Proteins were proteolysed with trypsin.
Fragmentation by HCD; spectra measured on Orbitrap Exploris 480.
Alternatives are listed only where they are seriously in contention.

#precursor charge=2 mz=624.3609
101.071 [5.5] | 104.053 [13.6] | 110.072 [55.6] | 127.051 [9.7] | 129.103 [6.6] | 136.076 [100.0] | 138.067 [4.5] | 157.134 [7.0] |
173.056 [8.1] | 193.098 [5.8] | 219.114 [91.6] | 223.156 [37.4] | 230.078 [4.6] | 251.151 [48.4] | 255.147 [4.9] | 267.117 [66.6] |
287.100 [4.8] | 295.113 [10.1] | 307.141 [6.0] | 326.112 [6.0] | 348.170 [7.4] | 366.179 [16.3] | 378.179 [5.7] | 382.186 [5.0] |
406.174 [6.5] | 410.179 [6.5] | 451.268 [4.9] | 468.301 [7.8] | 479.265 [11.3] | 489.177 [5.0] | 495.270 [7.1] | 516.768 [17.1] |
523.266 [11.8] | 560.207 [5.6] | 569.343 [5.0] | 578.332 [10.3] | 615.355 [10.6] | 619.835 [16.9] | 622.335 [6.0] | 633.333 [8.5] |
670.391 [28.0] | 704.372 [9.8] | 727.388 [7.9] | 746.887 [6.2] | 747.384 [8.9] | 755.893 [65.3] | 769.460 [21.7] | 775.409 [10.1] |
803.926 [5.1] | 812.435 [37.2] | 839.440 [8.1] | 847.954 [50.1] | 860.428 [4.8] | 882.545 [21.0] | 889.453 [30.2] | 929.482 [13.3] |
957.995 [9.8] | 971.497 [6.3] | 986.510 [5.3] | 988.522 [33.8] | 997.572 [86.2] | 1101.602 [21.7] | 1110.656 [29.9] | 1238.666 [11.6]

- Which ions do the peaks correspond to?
  569.343: y(5)
670.391: y(6) +T
769.460: y(7) +V
882.545: y(8) +L
997.572: y(9) +D
1110.656: y(10) +L
251.151: b(2) +HL
366.179: b(3) +D
479.265: b(4) +L
578.332: b(5) +V
255.147: y(2)-NH3
451.268: y(4)-NH3
348.170: b(3)-H2O
223.156: a(2)
615.355: p-H2O²⁺
110.072: imm. H

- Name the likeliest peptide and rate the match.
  {"HLDLVTTPVPR": "99%"}